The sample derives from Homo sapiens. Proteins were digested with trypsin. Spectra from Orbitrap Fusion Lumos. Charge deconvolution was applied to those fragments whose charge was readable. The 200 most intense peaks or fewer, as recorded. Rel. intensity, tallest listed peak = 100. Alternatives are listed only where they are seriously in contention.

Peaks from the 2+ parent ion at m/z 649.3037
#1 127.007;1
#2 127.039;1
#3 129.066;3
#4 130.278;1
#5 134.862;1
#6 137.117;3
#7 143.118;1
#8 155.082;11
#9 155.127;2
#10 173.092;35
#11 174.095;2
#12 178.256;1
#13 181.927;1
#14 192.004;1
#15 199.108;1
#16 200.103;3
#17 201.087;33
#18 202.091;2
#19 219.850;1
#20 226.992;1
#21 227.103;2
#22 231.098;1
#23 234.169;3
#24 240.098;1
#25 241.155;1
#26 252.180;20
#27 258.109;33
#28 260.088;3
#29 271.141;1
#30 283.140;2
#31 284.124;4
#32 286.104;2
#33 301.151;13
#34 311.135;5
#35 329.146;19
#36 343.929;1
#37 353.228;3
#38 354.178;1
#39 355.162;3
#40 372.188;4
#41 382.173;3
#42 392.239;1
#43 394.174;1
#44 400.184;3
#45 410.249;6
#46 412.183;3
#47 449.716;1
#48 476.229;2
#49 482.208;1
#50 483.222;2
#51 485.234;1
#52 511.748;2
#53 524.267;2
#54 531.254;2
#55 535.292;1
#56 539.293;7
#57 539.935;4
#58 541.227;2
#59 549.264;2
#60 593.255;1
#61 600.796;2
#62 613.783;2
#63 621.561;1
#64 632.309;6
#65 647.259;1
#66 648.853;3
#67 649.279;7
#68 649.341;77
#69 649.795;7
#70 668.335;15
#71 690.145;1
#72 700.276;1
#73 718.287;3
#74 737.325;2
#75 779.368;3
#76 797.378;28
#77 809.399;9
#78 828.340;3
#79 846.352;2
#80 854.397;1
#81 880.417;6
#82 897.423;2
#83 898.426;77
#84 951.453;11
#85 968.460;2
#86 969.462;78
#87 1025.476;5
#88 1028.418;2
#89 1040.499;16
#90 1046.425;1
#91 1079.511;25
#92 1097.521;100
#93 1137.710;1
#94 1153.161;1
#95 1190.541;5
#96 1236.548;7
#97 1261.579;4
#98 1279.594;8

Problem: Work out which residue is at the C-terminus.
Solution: K, lysine.

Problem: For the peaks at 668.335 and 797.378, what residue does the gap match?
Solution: Gap: 129.043 | Match: glutamate (E) | Residue mass: 129.043

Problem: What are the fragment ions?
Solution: 155.127 (y1 +K(+8.01)); 252.180 (y2 +P); 353.228 (y3 +T); 410.249 (y4 +G); 539.293 (y5 +E); 668.335 (y6 +E); 797.378 (y7 +E); 898.426 (y8 +T); 449.716 (y8^2); 969.462 (y9 +A); 485.234 (y9^2); 1040.499 (y10 +A); 1097.521 (y11 +G); 549.264 (y11^2); 613.783 (y12^2 +E); 201.087 (b2 +AE); 258.109 (b3 +G); 329.146 (b4 +A); 400.184 (b5 +A); 1046.425 (b11); 137.117 (y1-H2O); 234.169 (y2-H2O); 392.239 (y4-H2O); 779.368 (y7-H2O); 880.417 (y8-H2O); 951.453 (y9-H2O); 476.229 (y9-H2O^2); 511.748 (y10-H2O^2); 1079.511 (y11-H2O); 240.098 (b3-H2O); 311.135 (b4-H2O); 382.173 (b5-H2O); 483.222 (b6-H2O); 1028.418 (b11-H2O); 173.092 (a2); 301.151 (a4); 372.188 (a5); 129.066 (GA internal); 199.108 (TP internal); 200.103 (GAA internal); 231.098 (TE internal); 174.095 (a2 isotope); 202.091 (b2 isotope)

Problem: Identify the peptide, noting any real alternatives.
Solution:
1) AEGAATEEEGTPK(+8.01) 0.99

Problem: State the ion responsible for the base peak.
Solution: What appears at m/z 1097.521 is y11, namely the last 11 residues (GAATEEEGTPK), charge 1+.

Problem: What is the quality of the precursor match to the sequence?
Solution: Against the calculated m/z of 649.3035, the error is +0.3 ppm.